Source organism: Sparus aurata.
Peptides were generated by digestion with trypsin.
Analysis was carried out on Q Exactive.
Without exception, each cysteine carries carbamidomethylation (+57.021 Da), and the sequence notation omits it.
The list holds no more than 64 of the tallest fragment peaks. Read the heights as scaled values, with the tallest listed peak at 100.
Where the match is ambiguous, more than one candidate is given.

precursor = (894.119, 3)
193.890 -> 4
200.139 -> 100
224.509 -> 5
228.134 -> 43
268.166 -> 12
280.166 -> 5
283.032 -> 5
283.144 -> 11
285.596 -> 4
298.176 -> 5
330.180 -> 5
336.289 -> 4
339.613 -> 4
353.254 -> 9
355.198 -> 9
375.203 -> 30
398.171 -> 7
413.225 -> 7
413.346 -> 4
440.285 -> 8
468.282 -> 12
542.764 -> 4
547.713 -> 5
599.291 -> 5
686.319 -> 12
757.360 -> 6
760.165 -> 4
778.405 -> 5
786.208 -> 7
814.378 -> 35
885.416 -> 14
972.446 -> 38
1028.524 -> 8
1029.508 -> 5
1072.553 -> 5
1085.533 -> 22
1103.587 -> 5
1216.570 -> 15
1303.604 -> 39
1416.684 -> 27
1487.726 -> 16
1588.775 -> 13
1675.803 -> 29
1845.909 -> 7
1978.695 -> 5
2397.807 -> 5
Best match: NIFYSPLGISTALSMLSAGASGETHR
ID confidence: 0.99
PTMs: none | Monoisotopic mass: 2679.3327 Da | Intensity explained: 82% | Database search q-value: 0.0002 | Protein's organism: Sparus aurata | Neutral mass: 2679.335 Da
Matched peaks:
- a2, 200.139
- b2, 228.134
- int(PLG), 268.166
- int(SPL-H2O), 280.166
- int(SPL), 298.176
- int(SPLG), 355.198
- b3, 375.203
- int(FYS), 398.171
- y3, 413.225
- int(PLGIS), 468.282
- y5, 599.291
- y6, 686.319
- y7, 757.360
- y8, 814.378
- y9, 885.416
- y10, 972.446
- y21++, 1028.524
- y11, 1085.533
- y12, 1216.570
- y13, 1303.604
- y14, 1416.684
- y15, 1487.726
- y16, 1588.775
- y17, 1675.803
- y19, 1845.909